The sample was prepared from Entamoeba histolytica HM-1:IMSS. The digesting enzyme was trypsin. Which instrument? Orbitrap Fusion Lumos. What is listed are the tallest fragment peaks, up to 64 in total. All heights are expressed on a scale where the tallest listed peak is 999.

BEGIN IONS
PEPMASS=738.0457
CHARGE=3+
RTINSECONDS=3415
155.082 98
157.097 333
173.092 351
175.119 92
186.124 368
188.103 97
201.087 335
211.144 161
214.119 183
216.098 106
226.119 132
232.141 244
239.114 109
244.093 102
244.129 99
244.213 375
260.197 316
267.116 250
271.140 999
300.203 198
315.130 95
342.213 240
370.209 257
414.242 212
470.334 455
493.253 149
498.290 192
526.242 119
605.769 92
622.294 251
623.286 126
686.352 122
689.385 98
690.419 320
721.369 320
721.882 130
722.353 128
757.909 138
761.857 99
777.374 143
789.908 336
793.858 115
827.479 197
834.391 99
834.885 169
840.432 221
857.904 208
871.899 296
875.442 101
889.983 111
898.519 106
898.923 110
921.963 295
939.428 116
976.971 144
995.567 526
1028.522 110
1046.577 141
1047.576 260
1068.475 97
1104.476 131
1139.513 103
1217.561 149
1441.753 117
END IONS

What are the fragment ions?
- 157.097: b_2
- 186.124: int. VN-CO
- 211.144: int. LP
- 214.119: int. VN
- 239.114: int. TH
- 260.197: y_2
- 271.140: b_3
- 342.213: a_4
- 370.209: b_4
- 414.242: y_7^2+
- 470.334: y_4
- 498.290: y_9^2+
- 526.242: int. PAHGY
- 690.419: y_6
- 757.909: y_14-CH4SO^2+
- 761.857: b_14^2+
- 789.908: y_14^2+
- 827.479: y_7
- 840.432: y_15^2+
- 871.899: b_16^2+
- 898.519: y_8
- 921.963: y_16^2+
- 939.428: b_9-H2O
- 976.971: b_18^2+
- 995.567: y_9
- 1028.522: y_18^2+
- 1104.476: b_10
- 1217.561: b_11
- 1441.753: y_13

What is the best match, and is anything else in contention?
GVNVYTHGEM[Oxidation]LPAHGYPLLK
Match confidence: secure

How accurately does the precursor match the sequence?
The theoretical value, m/z 738.0455, yields a relative error of +0.3 ppm.

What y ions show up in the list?
y2, y4, y6, y7, y8, y9, y13, y14, y15, y16 and y18.

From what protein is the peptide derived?
Hydroxylamine reductase, putative (EHI_004600, A0A8U0WP49), residues 255 to 274.

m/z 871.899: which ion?
m/z: 871.899 | Ion: b_16^2+ | Description: the first 16 residues (GVNVYTHGEMLPAHGY), charge 2+